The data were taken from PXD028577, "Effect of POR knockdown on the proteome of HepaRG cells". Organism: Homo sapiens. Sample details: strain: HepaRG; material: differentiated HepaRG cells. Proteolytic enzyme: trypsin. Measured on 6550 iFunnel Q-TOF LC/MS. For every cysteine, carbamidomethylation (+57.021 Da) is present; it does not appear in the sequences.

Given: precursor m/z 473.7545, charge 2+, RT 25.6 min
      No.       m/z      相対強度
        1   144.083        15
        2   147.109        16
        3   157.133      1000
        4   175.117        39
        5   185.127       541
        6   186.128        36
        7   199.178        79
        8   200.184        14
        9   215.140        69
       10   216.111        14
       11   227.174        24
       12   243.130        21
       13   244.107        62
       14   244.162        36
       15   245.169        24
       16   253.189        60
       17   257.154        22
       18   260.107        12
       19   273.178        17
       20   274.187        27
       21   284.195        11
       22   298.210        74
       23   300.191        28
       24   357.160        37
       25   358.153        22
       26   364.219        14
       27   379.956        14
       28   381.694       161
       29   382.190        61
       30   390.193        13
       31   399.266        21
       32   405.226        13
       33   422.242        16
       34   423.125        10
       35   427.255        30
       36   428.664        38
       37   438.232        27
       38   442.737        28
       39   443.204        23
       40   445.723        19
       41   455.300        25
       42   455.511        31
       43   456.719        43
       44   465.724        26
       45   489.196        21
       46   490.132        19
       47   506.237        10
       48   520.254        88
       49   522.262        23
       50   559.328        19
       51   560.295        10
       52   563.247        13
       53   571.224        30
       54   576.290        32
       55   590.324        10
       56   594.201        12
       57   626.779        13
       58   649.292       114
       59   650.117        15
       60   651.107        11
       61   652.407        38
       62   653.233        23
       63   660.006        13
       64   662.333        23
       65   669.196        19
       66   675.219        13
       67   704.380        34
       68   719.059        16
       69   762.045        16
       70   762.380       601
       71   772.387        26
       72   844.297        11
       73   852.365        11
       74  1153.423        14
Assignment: AILEDMVR
Chance of being right: 0.99
Chemical formula: C40H71N11O13S; Monoisotopic mass: 945.4954 Da; Intensity explained: 68%; Bond coverage: 7 of 7; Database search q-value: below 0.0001; Observed mass: 945.494 Da
Labelled peaks: 157.133 a2; 175.117 y1; 185.127 b2; 199.178 int(IL-CO); 227.174 int(IL); 274.187 y2; 298.210 b3; 381.694 y6++; 405.226 y3; 427.255 b4; 438.232 y7++; 489.196 int(LEDM); 520.254 y4; 649.292 y5; 762.380 y6; 772.387 b7